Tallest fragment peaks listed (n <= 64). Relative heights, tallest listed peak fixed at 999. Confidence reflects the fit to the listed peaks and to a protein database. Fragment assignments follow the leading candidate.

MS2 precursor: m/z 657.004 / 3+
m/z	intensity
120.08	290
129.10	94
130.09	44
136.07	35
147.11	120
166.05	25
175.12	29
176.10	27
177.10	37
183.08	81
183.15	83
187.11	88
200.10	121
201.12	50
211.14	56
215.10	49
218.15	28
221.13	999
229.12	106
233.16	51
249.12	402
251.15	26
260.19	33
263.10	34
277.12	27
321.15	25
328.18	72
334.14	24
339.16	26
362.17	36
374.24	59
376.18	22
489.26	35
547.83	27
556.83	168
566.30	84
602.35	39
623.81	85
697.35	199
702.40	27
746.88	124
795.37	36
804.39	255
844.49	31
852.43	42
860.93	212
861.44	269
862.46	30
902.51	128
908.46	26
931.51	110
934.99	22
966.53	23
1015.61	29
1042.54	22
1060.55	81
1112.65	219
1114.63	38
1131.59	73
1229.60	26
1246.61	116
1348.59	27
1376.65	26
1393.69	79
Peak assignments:
ion	m/z
y1	147.11
y2	260.19
y3	374.24
y4	489.26
y5	602.35
y7	844.49
y8	931.51
y9	1060.55
y10	1131.59
y10^2	566.30
y11	1246.61
y11^2	623.81
y12	1393.69
y12^2	697.35
y13^2	746.88
y14^2	804.39
y15^2	860.93
b2	249.12
y1-H2O	129.10
y1-NH3	130.09
y9-H2O	1042.54
y11-NH3	1229.60
y12-NH3	1376.65
y15-NH3^2	852.43
a2	221.13
int. DV-CO	187.11
int. ID-CO	201.12
int. DV	215.10
int. ID	229.12
int. FD	263.10
int. IDV	328.18
int. FDA	334.14
int. DVF	362.17
int. FID	376.18
imm(F)	120.08
y15^2 isotope	861.44
Likeliest peptide: TFIDVFDAQ(+0.98)SNKLDNIK, confident
Modified residues: deamidation on Q9
Molecular formula: C88H137N21O30
Theoretical neutral mass: 1967.9840 Da
Bond coverage: 14 of 16
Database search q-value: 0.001
Neutral mass: 1967.990 Da
Order taken from the database: T1-F2, N11-K12

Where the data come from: Digestion: trypsin. Instrument: Orbitrap Exploris 480; fragmentation: HCD.